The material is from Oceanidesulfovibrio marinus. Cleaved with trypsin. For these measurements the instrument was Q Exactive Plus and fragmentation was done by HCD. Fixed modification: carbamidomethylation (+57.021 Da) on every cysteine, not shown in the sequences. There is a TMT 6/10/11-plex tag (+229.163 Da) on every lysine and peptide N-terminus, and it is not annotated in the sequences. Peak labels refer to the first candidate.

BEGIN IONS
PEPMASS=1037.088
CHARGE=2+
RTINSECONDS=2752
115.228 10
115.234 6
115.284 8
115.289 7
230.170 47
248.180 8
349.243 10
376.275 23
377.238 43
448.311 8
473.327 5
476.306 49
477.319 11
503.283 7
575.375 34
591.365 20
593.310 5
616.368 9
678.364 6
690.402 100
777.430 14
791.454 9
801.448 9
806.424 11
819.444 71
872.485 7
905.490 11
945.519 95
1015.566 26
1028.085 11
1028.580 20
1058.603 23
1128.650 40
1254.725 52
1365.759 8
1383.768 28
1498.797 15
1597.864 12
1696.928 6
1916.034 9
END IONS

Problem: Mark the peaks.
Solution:
376.275  y1 +K
477.319  y2 +T
591.365  y3 +N
777.430  y5 +GE
945.519  y7 +PA
1058.603  y8 +L
1254.725  y10 +PV
1383.768  y11 +E
1498.797  y12 +D
1597.864  y13 +V
1696.928  y14 +V
377.238  b1 +F
476.306  b2 +V
575.375  b3 +V
690.402  b4 +D
819.444  b5 +E
1015.566  b7 +PV
1128.650  b8 +L
1365.759  y11-H2O
349.243  a1
448.311  a2
791.454  a5
1028.085  precursor-H2O(2+)
1028.580  precursor-NH3(2+)
230.170  whole tag

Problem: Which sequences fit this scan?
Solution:
1) FVVDEPVLPAGENTK | 0.99

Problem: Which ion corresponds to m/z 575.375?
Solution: The peak at m/z 575.375 is assigned to b3, which represents the first 3 residues (FVV), charge 1+.

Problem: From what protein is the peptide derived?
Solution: DUF342 domain-containing protein (DQK91_02100, A0A6P1ZN70), residues 62 to 76.

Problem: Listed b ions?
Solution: b1, b2, b3, b4, b5, b7 and b8.